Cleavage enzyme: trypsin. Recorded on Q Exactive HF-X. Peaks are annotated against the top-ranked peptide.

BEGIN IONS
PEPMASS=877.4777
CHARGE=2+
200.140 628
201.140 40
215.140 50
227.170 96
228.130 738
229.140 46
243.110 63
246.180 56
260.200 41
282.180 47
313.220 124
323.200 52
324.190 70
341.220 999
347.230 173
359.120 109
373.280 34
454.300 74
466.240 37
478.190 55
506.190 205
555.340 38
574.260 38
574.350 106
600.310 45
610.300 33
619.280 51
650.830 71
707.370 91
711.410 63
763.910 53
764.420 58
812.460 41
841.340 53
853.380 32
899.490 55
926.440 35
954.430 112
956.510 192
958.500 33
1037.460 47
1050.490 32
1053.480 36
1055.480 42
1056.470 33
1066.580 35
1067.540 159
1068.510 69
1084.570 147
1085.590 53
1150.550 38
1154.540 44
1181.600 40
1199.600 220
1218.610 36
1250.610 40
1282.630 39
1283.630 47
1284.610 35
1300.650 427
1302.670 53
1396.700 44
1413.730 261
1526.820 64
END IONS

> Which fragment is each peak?
a_2 = 200.140 | int. LT = 215.140 | b_2 = 228.130 | y_2 = 246.180 | a_3 = 313.220 | b_3-NH3 = 324.190 | b_3 = 341.220 | y_3 = 347.230 | b_4 = 454.300 | int. THNI = 466.240 | b_5 = 555.340 | y_5 = 574.350 | y_11++ = 600.310 | y_12++ = 650.830 | y_13++ = 707.370 | y_6 = 711.410 | y_14++ = 763.910 | y_7 = 812.460 | y_8 = 899.490 | y_9 = 956.510 | y_10-H2O = 1066.580 | y_10-NH3 = 1067.540 | y_10 = 1084.570 | y_11-H2O = 1181.600 | y_11 = 1199.600 | y_12-H2O = 1282.630 | y_12-NH3 = 1283.630 | y_12 = 1300.650 | y_13-NH3 = 1396.700 | y_13 = 1413.730 | y_14 = 1526.820

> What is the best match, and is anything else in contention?
NLLLTDQGSTHNITVK, probability 99%

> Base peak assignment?
m/z 341.220 corresponds to b_3, i.e. the first 3 residues (NLL), charge 1+.

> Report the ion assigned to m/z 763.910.
m/z 763.910 is y_14++: the last 14 residues (LLTDQGSTHNITVK), charge 2+.